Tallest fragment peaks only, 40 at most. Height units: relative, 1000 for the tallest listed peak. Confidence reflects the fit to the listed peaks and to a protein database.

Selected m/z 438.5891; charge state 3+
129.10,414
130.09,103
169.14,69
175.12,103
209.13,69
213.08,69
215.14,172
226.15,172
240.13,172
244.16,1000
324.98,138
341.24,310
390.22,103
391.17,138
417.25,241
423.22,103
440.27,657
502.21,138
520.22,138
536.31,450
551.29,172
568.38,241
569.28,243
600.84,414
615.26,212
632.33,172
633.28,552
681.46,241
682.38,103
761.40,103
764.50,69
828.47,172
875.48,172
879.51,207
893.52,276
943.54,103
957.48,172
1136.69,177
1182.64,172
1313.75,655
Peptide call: IEKM[+15.9949]DLKPVPK [99%]
Modifications: oxidation on M4
Theoretical neutral mass: 1312.7425 Da
Error: +2.3 ppm
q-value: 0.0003
Precursor neutral mass: 1312.745 Da
Order taken from the database: M4-D5, K7-V9, P10-K11
Ion assignments:
129.10,414 "y1-H2O"
130.09,103 "y1-NH3"
169.14,69 "unassigned"
175.12,103 "unassigned"
209.13,69 "unassigned"
213.08,69 "unassigned"
215.14,172 "a2"
226.15,172 "y2-H2O"
240.13,172 "unassigned"
244.16,1000 "y2"
324.98,138 "unassigned"
341.24,310 "y6 2+"
390.22,103 "unassigned"
391.17,138 "unassigned"
417.25,241 "precursor-CH4SO 3+"
423.22,103 "unassigned"
440.27,657 "unassigned"
502.21,138 "unassigned"
520.22,138 "unassigned"
536.31,450 "y9 2+"
551.29,172 "unassigned"
568.38,241 "y5"
569.28,243 "unassigned"
600.84,414 "y10 2+"
615.26,212 "unassigned"
632.33,172 "unassigned"
633.28,552 "b5"
681.46,241 "y6"
682.38,103 "unassigned"
761.40,103 "unassigned"
764.50,69 "unassigned"
828.47,172 "unassigned"
875.48,172 "unassigned"
879.51,207 "unassigned"
893.52,276 "unassigned"
943.54,103 "y8"
957.48,172 "unassigned"
1136.69,177 "unassigned"
1182.64,172 "y10-H2O"
1313.75,655 "precursor"

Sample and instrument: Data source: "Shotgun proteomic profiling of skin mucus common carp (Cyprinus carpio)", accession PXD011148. The sample analysed here came from Cyprinus carpio. Sample details: material: skin mucus; treatment: non-exposed control; group: non-exposed control. Proteolytic enzyme: trypsin. Spectra were acquired on TripleTOF 5600.